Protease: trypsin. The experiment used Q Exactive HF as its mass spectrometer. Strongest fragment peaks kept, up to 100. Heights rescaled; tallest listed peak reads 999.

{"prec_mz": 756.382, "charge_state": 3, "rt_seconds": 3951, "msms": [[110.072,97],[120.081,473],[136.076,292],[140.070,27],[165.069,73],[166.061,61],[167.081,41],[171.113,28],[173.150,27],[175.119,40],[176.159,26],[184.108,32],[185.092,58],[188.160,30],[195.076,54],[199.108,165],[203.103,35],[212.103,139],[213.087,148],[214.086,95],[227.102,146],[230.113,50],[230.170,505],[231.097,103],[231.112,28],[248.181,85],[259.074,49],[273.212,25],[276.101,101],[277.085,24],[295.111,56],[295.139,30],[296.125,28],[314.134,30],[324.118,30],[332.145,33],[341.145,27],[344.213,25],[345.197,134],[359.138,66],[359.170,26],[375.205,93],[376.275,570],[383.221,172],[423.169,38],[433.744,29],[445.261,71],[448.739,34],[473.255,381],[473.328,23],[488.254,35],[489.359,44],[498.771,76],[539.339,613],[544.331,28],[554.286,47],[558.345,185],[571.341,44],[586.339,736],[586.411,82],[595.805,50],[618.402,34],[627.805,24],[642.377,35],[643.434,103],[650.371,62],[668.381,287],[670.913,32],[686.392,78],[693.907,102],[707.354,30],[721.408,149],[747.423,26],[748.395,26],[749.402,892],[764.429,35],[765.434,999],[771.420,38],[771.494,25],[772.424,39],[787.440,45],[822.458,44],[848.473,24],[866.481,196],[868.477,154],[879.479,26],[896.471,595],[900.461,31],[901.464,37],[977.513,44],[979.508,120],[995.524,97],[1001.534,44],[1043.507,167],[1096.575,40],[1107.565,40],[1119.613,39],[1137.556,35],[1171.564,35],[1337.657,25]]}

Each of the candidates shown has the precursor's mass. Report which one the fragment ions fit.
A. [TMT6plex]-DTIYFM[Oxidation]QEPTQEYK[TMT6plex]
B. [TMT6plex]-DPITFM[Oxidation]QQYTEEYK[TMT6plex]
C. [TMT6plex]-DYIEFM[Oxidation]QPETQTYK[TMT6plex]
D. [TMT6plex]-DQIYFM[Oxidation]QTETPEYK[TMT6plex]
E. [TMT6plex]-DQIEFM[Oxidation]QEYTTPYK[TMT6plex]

The answer is D. Matched b and y ions by option: 4 for A, 4 for B, 3 for C, 16 for D and 7 for E.

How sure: almost certain, 99%
Fragment matches:
imm(F): 120.081
imm(Y): 136.076
int. TP-CO: 171.113
int. TP: 199.108
int. TE-CO: 203.103
int. QT-H2O: 212.103
int. TE-H2O: 213.087
int. PE: 227.102
int. QT: 230.113
whole tag: 230.170
int. TE: 231.097
int. M[Oxidation]Q: 276.101
int. FM[Oxidation]: 295.111
int. TET-H2O: 314.134
int. TET: 332.145
b1: 345.197
y1: 376.275
y4++: 383.221
int. FM[Oxidation]Q: 423.169
y5++: 433.744
a2: 445.261
b2: 473.255
y2: 539.339
a3: 558.345
b3: 586.339
y3-H2O: 650.371
y3: 668.381
a4: 721.408
y4-H2O: 747.423
b4: 749.402
y4: 765.434
y5-H2O: 848.473
y5: 866.481
a5: 868.477
b5: 896.471
y6-H2O: 977.513
b6-CH4SO: 979.508
y6: 995.524
b6: 1043.507
y7: 1096.575
b7-CH4SO: 1107.565
b7: 1171.564
b9-CH4SO: 1337.657